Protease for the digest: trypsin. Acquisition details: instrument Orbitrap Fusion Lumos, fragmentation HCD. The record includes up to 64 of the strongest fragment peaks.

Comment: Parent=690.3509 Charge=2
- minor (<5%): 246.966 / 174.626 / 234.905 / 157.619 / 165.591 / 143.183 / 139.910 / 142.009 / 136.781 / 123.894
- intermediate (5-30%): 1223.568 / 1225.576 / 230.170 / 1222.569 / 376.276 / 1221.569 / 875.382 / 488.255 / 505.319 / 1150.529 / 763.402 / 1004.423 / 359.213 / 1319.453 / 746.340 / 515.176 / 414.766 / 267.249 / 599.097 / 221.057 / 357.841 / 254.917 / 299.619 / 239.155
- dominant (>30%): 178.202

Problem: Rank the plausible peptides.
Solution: [+229.1629]-EEEEEEK[+229.1629]
P(correct): 0.99
Other possibilities: none found

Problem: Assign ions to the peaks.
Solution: intact tag (230.170) | b1 (359.213) | y1 (376.276) | b2 (488.255) | y2 (505.319) | b4 (746.340) | y4 (763.402) | b5 (875.382) | b6 (1004.423)

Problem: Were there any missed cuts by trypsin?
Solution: Count: 0.

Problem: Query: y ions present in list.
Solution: y1, y2 and y4.

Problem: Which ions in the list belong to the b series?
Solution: b1, b2, b4, b5 and b6.

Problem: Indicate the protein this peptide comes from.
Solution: Coiled-coil domain-containing protein 43 (Ccdc43, Q9CR29), residues 48 to 54 (other genes whose proteins hold it: 51).